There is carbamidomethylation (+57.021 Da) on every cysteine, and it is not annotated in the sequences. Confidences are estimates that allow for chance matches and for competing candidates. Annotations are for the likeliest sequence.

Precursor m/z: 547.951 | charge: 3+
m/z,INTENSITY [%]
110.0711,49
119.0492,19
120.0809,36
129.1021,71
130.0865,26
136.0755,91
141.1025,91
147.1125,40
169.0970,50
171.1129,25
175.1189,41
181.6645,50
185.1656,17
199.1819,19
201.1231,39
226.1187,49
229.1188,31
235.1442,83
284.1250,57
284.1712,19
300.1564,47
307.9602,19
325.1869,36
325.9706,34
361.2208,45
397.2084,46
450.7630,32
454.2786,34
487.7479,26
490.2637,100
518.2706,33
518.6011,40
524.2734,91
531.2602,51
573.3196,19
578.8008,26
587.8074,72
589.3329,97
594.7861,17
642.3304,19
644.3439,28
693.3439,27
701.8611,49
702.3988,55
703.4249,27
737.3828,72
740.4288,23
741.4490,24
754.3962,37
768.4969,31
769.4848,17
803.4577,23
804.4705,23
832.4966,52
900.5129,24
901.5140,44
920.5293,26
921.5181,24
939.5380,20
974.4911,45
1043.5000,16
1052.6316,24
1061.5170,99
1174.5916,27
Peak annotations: 147.1125 y1 +K | 284.1712 y2 +H | 454.2786 y4 +AV | 754.3962 y6 +YH | 974.4911 y8 +GY | 487.7479 y8(2+) | 1061.5170 y9 +S | 531.2602 y9(2+) | 1174.5916 y10 +L | 587.8074 y10(2+) | 644.3439 y11(2+) +L | 701.8611 y12(2+) +D | 737.3828 y13(2+) +A | 524.2734 y14(3+) +P | 169.0970 b2 +AP | 594.7861 b11(2+) | 129.1021 y1-H2O | 130.0865 y1-NH3 | 1043.5000 y9-H2O | 578.8008 y10-H2O(2+) | 693.3439 y12-NH3(2+) | 141.1025 a2 | 284.1250 internal-PAD | 300.1564 internal-ADL | 397.2084 internal-PADL | 110.0711 imm(H) | 136.0755 imm(Y)
Candidate: APADLLSGYYHAVHK [0.99]
PTMs: none
Calculated monoisotopic mass: 1640.8311 Da
Matched intensity: 50%
Bonds covered: 11 of 14
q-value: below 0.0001
Protein's organism: Mycobacterium tuberculosis
Observed mass: 1640.831 Da
Residues the ladder does not order: G8-Y9, Y10-H11, A12-V13
Probably co-isolated: KVPQVSTPTLVEVSR (3+, m/z 547.32): 175.1189 y1 | 361.2208 y3 | 490.2637 y4 | 589.3329 y5 | 740.4288 b7 | 803.4577 y7 | 900.5129 y8

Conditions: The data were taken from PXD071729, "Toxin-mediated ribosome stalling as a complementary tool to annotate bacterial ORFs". The sample originates from Mycobacterium tuberculosis H37Rv. The sample was digested using trypsin. Instrument = Orbitrap Eclipse.